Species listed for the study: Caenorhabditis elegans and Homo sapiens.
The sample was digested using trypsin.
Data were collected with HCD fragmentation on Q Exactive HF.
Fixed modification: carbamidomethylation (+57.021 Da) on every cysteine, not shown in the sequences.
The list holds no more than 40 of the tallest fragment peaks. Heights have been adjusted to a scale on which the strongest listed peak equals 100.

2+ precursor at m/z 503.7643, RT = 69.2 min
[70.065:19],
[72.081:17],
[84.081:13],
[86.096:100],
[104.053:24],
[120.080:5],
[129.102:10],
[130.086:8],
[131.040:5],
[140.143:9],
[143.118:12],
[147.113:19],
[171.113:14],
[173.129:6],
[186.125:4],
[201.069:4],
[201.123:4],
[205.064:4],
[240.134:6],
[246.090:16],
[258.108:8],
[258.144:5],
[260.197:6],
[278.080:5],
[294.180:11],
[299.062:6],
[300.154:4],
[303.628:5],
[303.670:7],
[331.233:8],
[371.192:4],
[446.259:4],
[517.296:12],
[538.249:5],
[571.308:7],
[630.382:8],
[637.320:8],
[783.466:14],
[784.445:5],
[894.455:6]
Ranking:
  KGSPDVEFK - 98%
Modifications: none
Calculated mass: 1005.5131 Da
Mass error: +0.9 ppm
Intensity explained: 26%
Backbone bonds with an ion: 4 of 8
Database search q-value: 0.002
Species: Homo sapiens
Measured neutral mass: 1005.514 Da
Stretches of unproven order: K1-G2, S3-P4, D5-E7
Annotated peaks:
[70.065:19] Imm-P,
[72.081:17] Imm-V,
[84.081:13] Imm-K-NH3,
[86.096:100] ?,
[104.053:24] ?,
[120.080:5] Imm-F,
[129.102:10] y1-H2O,
[130.086:8] y1-NH3,
[131.040:5] ?,
[140.143:9] ?,
[143.118:12] ?,
[147.113:19] y1,
[171.113:14] ?,
[173.129:6] ?,
[186.125:4] b2,
[201.069:4] ?,
[201.123:4] ?,
[205.064:4] ?,
[240.134:6] ?,
[246.090:16] ?,
[258.108:8] ?,
[258.144:5] ?,
[260.197:6] ?,
[278.080:5] ?,
[294.180:11] y2,
[299.062:6] ?,
[300.154:4] ?,
[303.628:5] ?,
[303.670:7] ?,
[331.233:8] ?,
[371.192:4] ?,
[446.259:4] ?,
[517.296:12] ?,
[538.249:5] ?,
[571.308:7] ?,
[630.382:8] ?,
[637.320:8] y5,
[783.466:14] ?,
[784.445:5] ?,
[894.455:6] ?